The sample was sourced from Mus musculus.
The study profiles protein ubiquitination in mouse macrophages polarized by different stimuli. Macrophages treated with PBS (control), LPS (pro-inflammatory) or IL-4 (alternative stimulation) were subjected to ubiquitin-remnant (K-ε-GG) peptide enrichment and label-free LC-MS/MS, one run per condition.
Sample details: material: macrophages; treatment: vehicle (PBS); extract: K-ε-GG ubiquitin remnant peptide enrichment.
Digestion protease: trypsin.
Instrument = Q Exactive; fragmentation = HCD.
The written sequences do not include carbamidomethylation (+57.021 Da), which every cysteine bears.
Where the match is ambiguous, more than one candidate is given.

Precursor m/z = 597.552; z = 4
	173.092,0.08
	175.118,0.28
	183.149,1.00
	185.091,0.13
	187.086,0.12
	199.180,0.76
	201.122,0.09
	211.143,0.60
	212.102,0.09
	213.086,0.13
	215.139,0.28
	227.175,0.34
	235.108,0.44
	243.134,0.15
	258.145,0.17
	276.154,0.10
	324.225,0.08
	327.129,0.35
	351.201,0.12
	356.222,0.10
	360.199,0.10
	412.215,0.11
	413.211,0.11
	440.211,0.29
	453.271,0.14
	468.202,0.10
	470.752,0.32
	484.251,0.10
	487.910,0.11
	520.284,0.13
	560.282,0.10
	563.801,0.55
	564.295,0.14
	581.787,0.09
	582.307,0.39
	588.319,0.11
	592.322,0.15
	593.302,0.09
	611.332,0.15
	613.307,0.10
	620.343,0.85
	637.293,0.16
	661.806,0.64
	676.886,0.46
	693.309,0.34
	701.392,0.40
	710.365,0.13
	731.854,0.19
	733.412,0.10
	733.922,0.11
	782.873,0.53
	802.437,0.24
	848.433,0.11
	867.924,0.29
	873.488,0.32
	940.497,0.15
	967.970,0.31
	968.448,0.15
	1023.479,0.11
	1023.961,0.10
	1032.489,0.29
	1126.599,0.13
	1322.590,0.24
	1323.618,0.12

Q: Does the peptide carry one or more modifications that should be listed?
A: Yes, namely a diglycine remnant of ubiquitin on K9.

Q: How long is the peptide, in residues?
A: Residues: 19.

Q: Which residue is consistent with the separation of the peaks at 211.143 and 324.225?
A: The gap is 113.082, which matches leucine or isoleucine (L/I), residue mass 113.084.

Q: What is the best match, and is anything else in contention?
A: PLIEEAGLK(+114.04)CWQNHLAHEK
Confidence: firm

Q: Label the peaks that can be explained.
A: 183.15 is a2 | 211.14 is b2 | 258.15 is y2-H2O | 276.15 is y2 | 324.23 is b3 | 413.21 is y3 | 453.27 is b4 | 484.25 is y4 | 564.30 is b5-H2O | 581.79 is y9++ | 582.31 is b5 | 593.30 is precursor-NH3++++ | 613.31 is b10++ | 661.81 is y10++ | 710.37 is b7 | 782.87 is y11++ | 848.43 is y7 | 867.92 is y13++ | 967.97 is y15++ | 1023.48 is y16-H2O++ | 1023.96 is y16-NH3++ | 1032.49 is y16++ | 1322.59 is y10